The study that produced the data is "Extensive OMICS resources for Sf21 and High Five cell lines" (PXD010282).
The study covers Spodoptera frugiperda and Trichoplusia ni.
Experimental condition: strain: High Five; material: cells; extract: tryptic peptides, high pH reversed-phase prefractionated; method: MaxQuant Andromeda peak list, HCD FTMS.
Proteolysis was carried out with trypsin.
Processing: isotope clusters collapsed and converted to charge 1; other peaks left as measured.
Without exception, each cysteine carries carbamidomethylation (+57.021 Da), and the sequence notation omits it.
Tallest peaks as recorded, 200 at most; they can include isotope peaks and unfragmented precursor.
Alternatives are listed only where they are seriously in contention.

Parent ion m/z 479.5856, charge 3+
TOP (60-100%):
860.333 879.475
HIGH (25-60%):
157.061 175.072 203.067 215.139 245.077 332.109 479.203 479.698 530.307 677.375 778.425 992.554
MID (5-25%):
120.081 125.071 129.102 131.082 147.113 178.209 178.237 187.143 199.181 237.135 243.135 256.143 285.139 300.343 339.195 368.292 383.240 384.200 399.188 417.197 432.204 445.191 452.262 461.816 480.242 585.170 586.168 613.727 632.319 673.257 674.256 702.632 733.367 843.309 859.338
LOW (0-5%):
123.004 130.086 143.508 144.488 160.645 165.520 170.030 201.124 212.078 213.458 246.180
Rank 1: SDEILTTFFHVK (high)
Elemental formula: C67H101N15O20; Calculated monoisotopic mass: 1435.7347 Da; Precursor mass error: +0.2 ppm; Protein match: Protein KIAA0100 (LOC113508804, A0A7E5X3C0); Precursor neutral mass: 1435.735 Da; Residues the ladder does not order: S1-D2
Peak identities: 120.08: Imm-F | 129.10: y1-H2O | 130.09: y1-NH3 | 147.11: y1 | 175.07: a2 | 187.14: int. LT-CO | 203.07: b2 | 215.14: int. LT | 237.14: int. HV | 243.14: int. EI | 245.08: int. DE | 246.18: y2 | 332.11: b3 | 339.20: y5++ | 383.24: y3 | 384.20: int. FHV | 417.20: a4 | 432.20: int. FFH | 445.19: b4 | 530.31: y4 | 677.38: y5 | 778.43: y6 | 879.48: y7 | 992.55: y8